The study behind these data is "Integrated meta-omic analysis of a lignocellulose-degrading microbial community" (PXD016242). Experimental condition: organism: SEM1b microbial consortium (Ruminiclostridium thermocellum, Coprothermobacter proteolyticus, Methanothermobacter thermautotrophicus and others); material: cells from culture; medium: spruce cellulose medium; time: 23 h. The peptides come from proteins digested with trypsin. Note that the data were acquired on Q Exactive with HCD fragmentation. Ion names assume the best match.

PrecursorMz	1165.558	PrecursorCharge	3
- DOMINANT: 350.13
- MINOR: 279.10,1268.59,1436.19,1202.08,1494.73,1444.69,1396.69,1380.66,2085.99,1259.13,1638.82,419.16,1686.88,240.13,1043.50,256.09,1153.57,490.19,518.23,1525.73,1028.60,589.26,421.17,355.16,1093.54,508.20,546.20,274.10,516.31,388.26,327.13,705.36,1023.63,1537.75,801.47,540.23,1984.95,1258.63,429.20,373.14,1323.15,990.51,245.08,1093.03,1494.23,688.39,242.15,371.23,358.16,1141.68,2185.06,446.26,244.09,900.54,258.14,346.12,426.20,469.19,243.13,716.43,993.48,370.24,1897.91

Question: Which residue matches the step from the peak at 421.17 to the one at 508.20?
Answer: Observed 87.03, residue mass 87.03, matched to serine (S).

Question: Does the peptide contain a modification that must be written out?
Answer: Yes: carbamidomethylation on C16 and carbamidomethylation on C23.

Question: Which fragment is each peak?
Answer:
240.13 internal EK-H2O
242.15 internal LQ
243.13 internal EL
244.09 internal QD
245.08 internal DE
256.09 internal DAS-H2O
258.14 internal EK
274.10 internal DAS
279.10 internal YD
350.13 b3
358.16 internal DEL
370.24 y3-H2O
371.23 y3-NH3
373.14 internal QDE
388.26 y3
421.17 b4
429.20 internal DELA
490.19 b5-H2O
508.20 b5
516.31 y4
589.26 b6-H2O
716.43 y6
990.51 y8
1043.50 y17^2
1093.03 y18^2
1093.54 y18^2 iso1
1153.57 y9
1202.08 y20^2
1258.63 y21^2
1259.13 y21^2 iso1
1268.59 y10
1323.15 y22^2
1380.66 y23^2
1396.69 y11
1436.19 y24-NH3^2
1444.69 y24^2
1494.23 y25^2
1494.73 y25^2 iso1
1525.73 y12
1537.75 y26^2
1638.82 y13
1897.91 y15
1984.95 y16
2085.99 y17
2185.06 y18

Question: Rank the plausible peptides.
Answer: AYDASVQDELAFVTSC[Carbamidomethyl]VLEKDYC[Carbamidomethyl]NSLQQLK 99%

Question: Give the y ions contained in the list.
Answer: y3, y4, y6, y8, y9, y10, y11, y12, y13, y15, y16, y17, y18, y20, y21, y22, y23, y24, y25 and y26.